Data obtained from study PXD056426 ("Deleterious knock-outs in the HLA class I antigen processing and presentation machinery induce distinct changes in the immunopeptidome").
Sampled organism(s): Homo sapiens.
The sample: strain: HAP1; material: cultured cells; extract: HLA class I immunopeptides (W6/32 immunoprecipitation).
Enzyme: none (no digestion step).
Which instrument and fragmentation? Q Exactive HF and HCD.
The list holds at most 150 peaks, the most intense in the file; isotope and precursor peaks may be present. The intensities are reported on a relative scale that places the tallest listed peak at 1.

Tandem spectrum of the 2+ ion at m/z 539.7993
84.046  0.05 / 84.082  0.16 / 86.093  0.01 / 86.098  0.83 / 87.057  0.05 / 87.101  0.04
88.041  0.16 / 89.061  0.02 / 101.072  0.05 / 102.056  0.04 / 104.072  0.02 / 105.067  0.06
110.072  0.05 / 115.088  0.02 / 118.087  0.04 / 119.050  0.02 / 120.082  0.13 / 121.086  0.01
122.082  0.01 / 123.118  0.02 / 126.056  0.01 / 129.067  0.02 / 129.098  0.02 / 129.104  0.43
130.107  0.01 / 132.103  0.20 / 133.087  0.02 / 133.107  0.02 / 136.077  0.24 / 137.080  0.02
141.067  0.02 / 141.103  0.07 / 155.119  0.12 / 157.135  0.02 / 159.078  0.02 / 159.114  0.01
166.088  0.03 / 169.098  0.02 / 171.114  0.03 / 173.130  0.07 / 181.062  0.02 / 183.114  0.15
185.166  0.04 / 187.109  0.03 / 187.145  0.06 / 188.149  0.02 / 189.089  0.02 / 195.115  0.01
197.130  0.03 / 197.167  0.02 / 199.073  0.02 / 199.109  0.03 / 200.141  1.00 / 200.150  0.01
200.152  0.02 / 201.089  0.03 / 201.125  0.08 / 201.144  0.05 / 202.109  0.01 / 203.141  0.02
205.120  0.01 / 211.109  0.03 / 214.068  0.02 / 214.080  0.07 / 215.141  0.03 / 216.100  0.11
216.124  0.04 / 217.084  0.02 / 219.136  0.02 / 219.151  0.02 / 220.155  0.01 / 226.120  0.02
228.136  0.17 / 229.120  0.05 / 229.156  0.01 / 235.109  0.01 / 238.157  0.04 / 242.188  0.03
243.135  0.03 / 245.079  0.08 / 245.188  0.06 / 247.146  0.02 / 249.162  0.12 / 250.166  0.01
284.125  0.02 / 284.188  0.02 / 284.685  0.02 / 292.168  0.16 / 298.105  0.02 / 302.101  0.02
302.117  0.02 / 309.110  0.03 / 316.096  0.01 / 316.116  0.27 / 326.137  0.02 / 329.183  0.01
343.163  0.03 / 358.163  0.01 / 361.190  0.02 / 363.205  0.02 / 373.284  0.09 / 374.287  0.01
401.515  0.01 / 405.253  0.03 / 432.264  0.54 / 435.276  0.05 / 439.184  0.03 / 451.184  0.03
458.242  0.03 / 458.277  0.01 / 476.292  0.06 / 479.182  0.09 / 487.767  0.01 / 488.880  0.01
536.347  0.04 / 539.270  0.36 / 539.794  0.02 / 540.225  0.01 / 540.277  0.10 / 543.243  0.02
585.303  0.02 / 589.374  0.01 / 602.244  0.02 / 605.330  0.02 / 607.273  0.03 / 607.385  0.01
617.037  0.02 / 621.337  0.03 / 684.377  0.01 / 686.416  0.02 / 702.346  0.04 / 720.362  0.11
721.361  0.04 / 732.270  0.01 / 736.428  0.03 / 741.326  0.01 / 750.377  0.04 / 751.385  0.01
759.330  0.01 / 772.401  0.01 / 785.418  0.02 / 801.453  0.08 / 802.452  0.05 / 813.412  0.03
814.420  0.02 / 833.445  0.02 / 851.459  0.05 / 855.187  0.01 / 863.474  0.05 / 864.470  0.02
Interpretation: NIDEAYKIL (99%)
Error: +12.4 ppm; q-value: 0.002; Protein match: Replication factor C subunit 2 (RFC2, P35250); Location: 274-282; Precursor neutral mass: 1077.584 Da
Assigned peaks:
immonium E-H2O	84.046
immonium K-NH3	84.082
immonium L/I	86.098
a1	87.057
immonium L/I M+1	87.101
immonium D	88.041
immonium E	102.056
y1	132.103
y1 M+1	133.107
immonium Y	136.077
immonium Y M+1	137.080
a2	200.141
b2-NH3	211.109
b2	228.136
y2	245.188
internal DEA-H2O	298.105
internal DEA	316.116
b3-NH3	326.137
b3	343.163
internal IDE	358.163
internal AYK	363.205
y3	373.284
y3 M+1	374.287
internal YKI	405.253
internal AYKI	476.292
internal DEAY	479.182
y4	536.347
precursor^2	539.794
b5	543.243
y5	607.385
y6	736.428
y7-H2O	833.445
y7	851.459